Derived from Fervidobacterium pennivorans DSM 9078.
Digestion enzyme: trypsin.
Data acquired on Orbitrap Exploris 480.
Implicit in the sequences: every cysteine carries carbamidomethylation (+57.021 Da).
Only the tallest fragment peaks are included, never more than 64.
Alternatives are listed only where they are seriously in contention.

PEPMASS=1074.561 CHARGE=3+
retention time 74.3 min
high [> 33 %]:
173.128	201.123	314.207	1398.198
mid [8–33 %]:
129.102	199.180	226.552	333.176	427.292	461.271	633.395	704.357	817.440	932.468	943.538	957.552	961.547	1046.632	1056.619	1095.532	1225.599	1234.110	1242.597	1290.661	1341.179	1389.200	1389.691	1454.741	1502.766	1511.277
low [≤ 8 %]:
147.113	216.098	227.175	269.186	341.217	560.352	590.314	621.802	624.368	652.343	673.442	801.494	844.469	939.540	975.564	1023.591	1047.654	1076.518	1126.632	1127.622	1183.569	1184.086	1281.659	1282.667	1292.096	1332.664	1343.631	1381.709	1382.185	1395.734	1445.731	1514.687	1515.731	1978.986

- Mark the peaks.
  [(147.113, "y1 +K"), (333.176, "y3 +GE"), (461.271, "y4 +K"), (590.314, "y5 +E"), (704.357, "y6 +N"), (817.440, "y7 +I"), (932.468, "y8 +D"), (1095.532, "y9 +Y"), (1242.597, "y10 +F"), (621.802, "y10^2"), (1234.110, "y21^2"), (1290.661, "y22^2 +I"), (1341.179, "y23^2 +T"), (1398.198, "y24^2 +N"), (1454.741, "y25^2 +I"), (1511.277, "y26^2 +L"), (201.123, "b2 +TV"), (314.207, "b3 +L"), (427.292, "b4 +I"), (129.102, "y1-18"), (1225.599, "y21-17^2"), (1332.664, "y23-17^2"), (1389.200, "y24-18^2"), (1389.691, "y24-17^2"), (1445.731, "y25-18^2"), (1502.766, "y26-17^2"), (624.368, "b6-18"), (173.128, "a2"), (199.180, "int LI-28"), (216.098, "int NT"), (227.175, "int LI"), (341.217, "int LIN")]

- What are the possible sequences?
  TVLINTITNRPLIEENGTFYDINEKGEK
Confidence in the match: very strong, 99%

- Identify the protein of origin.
  Maltose/maltodextrin transport system permease protein (Ferpe_0983, H9UC50), residues 270 to 297.

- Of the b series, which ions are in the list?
  b2, b3 and b4.